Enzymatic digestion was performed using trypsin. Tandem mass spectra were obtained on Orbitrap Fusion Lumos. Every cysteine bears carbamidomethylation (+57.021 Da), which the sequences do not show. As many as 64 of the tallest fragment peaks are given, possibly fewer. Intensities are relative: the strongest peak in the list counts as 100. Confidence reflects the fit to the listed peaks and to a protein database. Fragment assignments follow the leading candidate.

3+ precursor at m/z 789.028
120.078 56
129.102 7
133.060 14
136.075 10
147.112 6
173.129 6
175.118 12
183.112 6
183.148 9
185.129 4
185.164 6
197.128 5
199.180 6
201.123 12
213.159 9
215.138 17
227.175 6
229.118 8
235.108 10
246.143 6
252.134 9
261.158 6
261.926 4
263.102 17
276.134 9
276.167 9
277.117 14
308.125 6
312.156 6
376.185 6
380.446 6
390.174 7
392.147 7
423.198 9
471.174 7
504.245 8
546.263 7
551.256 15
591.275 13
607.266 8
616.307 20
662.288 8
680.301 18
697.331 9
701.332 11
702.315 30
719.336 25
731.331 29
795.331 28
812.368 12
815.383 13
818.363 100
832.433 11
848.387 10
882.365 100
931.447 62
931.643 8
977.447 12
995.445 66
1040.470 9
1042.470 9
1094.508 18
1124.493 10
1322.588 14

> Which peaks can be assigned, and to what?
175.118 y(1) +R
276.167 y(2) +T
423.198 y(3) +M[Oxidation]
551.256 y(4) +Q
276.134 y(4)++
680.301 y(5) +E
795.331 y(6) +D
882.365 y(7) +S
995.445 y(8) +L
1124.493 y(9) +E
201.123 b(2) +IS
591.275 b(5) +ENF
719.336 b(6) +Q
1094.508 b(9) +IFD
616.307 y(5)-CH4SO
662.288 y(5)-H2O
731.331 y(6)-CH4SO
818.363 y(7)-CH4SO
931.447 y(8)-CH4SO
977.447 y(8)-H2O
1322.588 y(11)-CH4SO
183.112 b(2)-H2O
312.156 b(3)-H2O
701.332 b(6)-H2O
702.315 b(6)-NH3
815.383 b(7)-NH3
173.129 a(2)
235.108 FD-CO internal
261.158 IF internal
263.102 FD internal
277.117 FE internal
376.185 IFD internal
390.174 NFQ internal
392.147 DFE internal
504.245 QIFD internal

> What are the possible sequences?
* ISENFQIFDFELSDEQM[Oxidation]TR | firm

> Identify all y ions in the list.
y1, y2, y3, y4, y5, y6, y7, y8 and y9.

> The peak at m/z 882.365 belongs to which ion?
What appears at m/z 882.365 is y(7), namely the last 7 residues (SDEQMTR), charge 1+.

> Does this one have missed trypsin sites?
None.

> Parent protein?
Aldo/keto reductase (yvgN, A0A2I7Y4F2), residues 240 to 258 (other genes whose proteins hold it: 6).